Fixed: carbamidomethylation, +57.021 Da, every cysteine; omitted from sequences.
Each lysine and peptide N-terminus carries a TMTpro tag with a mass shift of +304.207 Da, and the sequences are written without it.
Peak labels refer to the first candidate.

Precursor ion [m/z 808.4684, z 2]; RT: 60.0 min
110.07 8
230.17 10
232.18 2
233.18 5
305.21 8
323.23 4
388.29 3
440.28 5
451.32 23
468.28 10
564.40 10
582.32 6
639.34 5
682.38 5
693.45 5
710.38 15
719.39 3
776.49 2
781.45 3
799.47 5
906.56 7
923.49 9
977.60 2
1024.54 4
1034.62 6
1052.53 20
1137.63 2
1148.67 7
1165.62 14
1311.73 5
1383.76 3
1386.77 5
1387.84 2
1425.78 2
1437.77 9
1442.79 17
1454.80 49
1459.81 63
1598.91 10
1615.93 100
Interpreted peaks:
451.32  y1 +K
564.40  y2 +I
693.45  y3 +E
906.56  y5 +VN
977.60  y6 +A
1034.62  y7 +G
1148.67  y8 +N
468.28  b1 +Y
582.32  b2 +N
639.34  b3 +G
710.38  b4 +A
923.49  b6 +VN
1052.53  b7 +E
1165.62  b8 +I
440.28  a1
682.38  a4
1024.54  a7
1137.63  a8
799.47  p-H2O²⁺
1615.93  p
305.21  whole tag
Rank 1: YNGAVNEIK
Confidence in the match: 0.99
Next best: none
PTMs: only the fixed ones | Elemental formula: C60[13C]14H120N14[15N]4O21 | Calculated mass: 1614.9227 Da | Mass error: -0.3 ppm | Explained intensity: 57% | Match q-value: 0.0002 | Protein match: Sarcolemmal membrane-associated protein (Slmap, P0C219) | Location: 309-317 | Protein's organism: Rattus norvegicus | Precursor neutral mass: 1614.922 Da | Order taken from the database: V5-N6

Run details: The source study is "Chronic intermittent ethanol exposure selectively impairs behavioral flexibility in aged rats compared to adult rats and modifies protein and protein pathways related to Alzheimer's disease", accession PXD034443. organism=Rattus norvegicus. Recorded for this sample: material: hippocampus; time: young adult (8 weeks old at start); tmt mix: ethanol gavage and water gavage rats; fraction: 3. Peptides were generated by digestion with trypsin. Measurements were performed with Q Exactive HF as the instrument.